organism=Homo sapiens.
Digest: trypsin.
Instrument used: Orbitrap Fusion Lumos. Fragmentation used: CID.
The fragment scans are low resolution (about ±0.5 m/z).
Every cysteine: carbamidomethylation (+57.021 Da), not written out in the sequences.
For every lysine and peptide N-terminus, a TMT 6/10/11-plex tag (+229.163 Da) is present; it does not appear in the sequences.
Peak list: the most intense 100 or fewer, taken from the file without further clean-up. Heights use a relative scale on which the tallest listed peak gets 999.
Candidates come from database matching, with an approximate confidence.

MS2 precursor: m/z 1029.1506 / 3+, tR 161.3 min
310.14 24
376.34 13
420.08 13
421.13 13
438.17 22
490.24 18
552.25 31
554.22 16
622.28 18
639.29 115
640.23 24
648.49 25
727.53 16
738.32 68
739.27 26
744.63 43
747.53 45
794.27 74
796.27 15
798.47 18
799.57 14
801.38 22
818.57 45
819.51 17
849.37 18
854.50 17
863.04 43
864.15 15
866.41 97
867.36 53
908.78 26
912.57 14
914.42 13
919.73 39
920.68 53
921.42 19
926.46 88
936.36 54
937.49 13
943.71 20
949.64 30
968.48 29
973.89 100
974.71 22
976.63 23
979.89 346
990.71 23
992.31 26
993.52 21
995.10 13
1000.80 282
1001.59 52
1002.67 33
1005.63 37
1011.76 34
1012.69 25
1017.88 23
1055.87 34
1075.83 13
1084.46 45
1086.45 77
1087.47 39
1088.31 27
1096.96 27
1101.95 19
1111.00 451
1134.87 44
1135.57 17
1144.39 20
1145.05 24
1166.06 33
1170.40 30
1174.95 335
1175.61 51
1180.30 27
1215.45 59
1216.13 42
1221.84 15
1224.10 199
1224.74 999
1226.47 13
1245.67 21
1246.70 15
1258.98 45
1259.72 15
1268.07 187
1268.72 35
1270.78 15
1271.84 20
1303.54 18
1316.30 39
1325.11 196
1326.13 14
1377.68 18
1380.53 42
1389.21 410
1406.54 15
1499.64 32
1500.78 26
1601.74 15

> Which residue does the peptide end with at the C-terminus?
Methionine, symbol M.

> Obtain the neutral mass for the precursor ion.
M = (m/z − 1.00728) × 3 = 3084.430 Da.

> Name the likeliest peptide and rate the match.
* FVTAVATGGPDNQVHFEGYQVSNQCM [99%]

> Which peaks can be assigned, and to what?
1111.00 b19 2+, 1174.95 b20 2+, 1000.80 b17 2+, 1224.10 b21 2+, 1325.11 b23 2+, 1268.07 b22 2+, 639.29 y5, 866.41 y7, 1086.45 y9, 738.32 y6, 1215.45 y10, 867.36 y7 isotope, 818.57 b6, 747.53 b5, 1087.47 y9 isotope, 919.73 b7, 1005.63 a9, 1499.64 y12, 552.25 y4, 1500.78 y12 isotope, 739.27 y6 isotope, 648.49 b4, 640.23 y5 isotope, 310.14 y2, 976.63 b8, 438.17 y3, 1245.67 b11, 819.51 b6 isotope, 1246.70 b11 isotope

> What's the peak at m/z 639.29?
Assignment for m/z 639.29: y5, i.e. the last 5 residues (SNQCM), charge 1+.

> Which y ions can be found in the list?
y2, y3, y4, y5, y6, y7, y9, y10 and y12.

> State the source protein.
Nuclear protein localization protein 4 homolog (NPLOC4, Q8TAT6), residues 367 to 392.

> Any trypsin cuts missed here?
Zero missed sites.